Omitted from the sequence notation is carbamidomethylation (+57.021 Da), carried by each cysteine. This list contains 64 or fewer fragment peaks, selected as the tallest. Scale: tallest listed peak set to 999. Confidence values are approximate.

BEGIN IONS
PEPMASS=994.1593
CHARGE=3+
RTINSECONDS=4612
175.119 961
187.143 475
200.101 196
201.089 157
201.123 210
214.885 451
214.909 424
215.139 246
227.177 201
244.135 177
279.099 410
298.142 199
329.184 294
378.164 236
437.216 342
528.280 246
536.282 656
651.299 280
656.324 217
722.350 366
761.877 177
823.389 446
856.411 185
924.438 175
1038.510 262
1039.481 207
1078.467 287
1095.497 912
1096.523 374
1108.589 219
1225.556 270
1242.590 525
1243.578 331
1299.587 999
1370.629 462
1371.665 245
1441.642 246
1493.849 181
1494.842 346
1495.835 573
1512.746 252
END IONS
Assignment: TINAQQAELDSALLAAAGFGNTTADVFDR
Assignment confidence: secure
Chemical formula: C128H202N36O46
Precursor mass error: -0.4 ppm
Matched intensity: 59%
Backbone bonds with an ion: 16 of 28
Observed mass: 2979.456 Da
Labelled peaks:
y1 175.119
a2 187.143
internal AQ 200.101
b2 215.139
b3 329.184
y3 437.216
b5 528.280
y4 536.282
y5 651.299
b6 656.324
y6 722.350
y7 823.389
b8 856.411
y8 924.438
y10-NH3 1078.467
y10 1095.497
b12-NH3 1225.556
b12 1242.590
y12 1299.587
y13 1370.629

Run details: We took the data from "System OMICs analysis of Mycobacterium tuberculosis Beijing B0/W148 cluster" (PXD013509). Derived from Mycobacterium tuberculosis. Digestion enzyme: trypsin. Recorded on Q Exactive.